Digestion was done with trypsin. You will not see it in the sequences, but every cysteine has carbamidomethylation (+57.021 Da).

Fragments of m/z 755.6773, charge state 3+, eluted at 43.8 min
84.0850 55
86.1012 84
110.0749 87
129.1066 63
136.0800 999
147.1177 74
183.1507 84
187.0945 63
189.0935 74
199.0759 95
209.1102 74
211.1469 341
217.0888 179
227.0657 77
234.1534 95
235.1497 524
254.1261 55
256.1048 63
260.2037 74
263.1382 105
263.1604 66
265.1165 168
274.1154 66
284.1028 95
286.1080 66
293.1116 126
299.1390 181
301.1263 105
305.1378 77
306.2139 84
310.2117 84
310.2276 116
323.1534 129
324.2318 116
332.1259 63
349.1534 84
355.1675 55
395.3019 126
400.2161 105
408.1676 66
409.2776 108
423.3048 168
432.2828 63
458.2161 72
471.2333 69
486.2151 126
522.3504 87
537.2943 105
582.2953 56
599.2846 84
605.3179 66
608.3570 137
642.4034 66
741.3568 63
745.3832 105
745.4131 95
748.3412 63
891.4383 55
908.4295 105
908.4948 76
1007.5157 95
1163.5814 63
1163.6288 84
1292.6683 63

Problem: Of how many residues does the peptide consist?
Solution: 19 residues.

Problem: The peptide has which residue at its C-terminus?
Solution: Lysine, written K.

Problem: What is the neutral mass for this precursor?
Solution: With 1.00728 as the proton mass, (m/z − 1.00728) × 3 = 2264.010 Da.

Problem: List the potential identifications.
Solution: VYYEDTDSEGVVYHANYLK
Confidence in the match: secure

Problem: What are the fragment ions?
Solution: 147.1177 = y1, 260.2037 = y2, 537.2943 = y4, 608.3570 = y5, 745.4131 = y6, 908.4948 = y7, 1007.5157 = y8, 1163.6288 = y10, 582.2953 = y10^2, 1292.6683 = y11, 263.1382 = b2, 129.1066 = y1-H2O, 891.4383 = y7-NH3, 235.1497 = a2, 323.1534 = int(HAN), 349.1534 = int(ANY), 471.2333 = int(VYHA), 486.2151 = int(YHAN), 110.0749 = imm. H